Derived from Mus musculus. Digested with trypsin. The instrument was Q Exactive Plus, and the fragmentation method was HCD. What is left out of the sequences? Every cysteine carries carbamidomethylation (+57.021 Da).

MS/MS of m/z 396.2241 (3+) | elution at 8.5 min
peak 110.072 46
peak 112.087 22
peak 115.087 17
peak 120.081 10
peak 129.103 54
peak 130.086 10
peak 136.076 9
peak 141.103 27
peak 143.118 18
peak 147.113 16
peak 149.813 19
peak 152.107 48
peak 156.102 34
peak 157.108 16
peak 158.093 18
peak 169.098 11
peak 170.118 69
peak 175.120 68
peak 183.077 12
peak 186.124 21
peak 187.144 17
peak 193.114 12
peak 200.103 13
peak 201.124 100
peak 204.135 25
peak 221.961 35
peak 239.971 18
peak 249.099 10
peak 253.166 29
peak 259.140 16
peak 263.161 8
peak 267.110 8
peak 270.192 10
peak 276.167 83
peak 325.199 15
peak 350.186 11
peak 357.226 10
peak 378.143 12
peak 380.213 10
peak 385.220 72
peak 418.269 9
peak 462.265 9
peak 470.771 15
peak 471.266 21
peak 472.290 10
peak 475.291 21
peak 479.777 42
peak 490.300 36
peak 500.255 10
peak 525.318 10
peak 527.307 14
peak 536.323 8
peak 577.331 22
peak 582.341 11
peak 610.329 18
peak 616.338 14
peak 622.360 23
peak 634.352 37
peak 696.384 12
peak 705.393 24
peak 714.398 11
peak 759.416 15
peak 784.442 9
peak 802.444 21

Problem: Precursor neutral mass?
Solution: (m/z − 1.00728) × 3 = 1185.650 Da.

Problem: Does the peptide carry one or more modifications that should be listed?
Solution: The answer is yes: hydroxyisobutyrylation on K8.

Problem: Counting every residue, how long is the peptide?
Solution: It contains 10 residues.

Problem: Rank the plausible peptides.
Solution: DLRPAGSK[+86.0368]TR
Conf.: 90%

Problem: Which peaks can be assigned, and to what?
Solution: 112.09 [imm R-17] | 141.10 [internal PA-28] | 157.11 [y1-18] | 158.09 [y1-17] | 169.10 [internal PA] | 175.12 [y1] | 193.11 [b3^2] | 201.12 [a2] | 259.14 [y2-17] | 270.19 [internal LR] | 276.17 [y2] | 325.20 [internal RPA] | 357.23 [a3] | 385.22 [b3] | 470.77 [y8-18^2] | 471.27 [y8-17^2] | 472.29 [y3-18] | 479.78 [y8^2] | 490.30 [y3] | 527.31 [y9-18^2] | 536.32 [y9^2] | 577.33 [y4] | 582.34 [a6] | 610.33 [b6] | 616.34 [y5-18] | 634.35 [y5] | 705.39 [y6] | 802.44 [y7]

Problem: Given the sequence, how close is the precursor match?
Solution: The theoretical m/z is 396.2228, which gives an error of +3.3 ppm.